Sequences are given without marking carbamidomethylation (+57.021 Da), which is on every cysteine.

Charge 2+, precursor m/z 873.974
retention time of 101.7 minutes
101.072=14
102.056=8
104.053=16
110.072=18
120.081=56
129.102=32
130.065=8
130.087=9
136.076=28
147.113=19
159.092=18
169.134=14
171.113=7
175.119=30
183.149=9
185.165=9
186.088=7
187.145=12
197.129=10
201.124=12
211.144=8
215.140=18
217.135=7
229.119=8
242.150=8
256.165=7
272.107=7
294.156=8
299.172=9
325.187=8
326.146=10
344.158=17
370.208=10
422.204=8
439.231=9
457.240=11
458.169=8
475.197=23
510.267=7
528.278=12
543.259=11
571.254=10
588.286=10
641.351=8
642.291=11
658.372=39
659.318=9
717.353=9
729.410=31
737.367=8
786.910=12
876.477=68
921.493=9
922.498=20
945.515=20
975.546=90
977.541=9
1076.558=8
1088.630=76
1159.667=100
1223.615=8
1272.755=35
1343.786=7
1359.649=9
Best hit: MSANALAIVFAPCILR
Assignment confidence: high, 99%
Elemental formula: C78H131N21O20S2; Precursor neutral mass: 1745.933 Da; Order taken from the database: M1-N4, P12-L15
Identified fragments:
y1 175.119
y5 658.372
y6 729.410
y7 876.477
y8 975.546
y9 1088.630
y10 1159.667
y11 1272.755
y12 1343.786
b5 475.197
b6 588.286
b7 659.318
y5-NH3 641.351
b3-H2O 272.107
b5-NH3 458.169
b6-NH3 571.254
b7-NH3 642.291
internal AN 186.088
internal ALA 256.165
internal NAL 299.172
internal SANA 344.158
internal ANAL 370.208
imm. M 104.053
imm. F 120.081

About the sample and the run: Sample source (organism): Homo sapiens. Experimental condition: material: kidney tissue; method: LC-MS/MS, Q Exactive HF. The protease used was trypsin. Precursors were fragmented using HCD.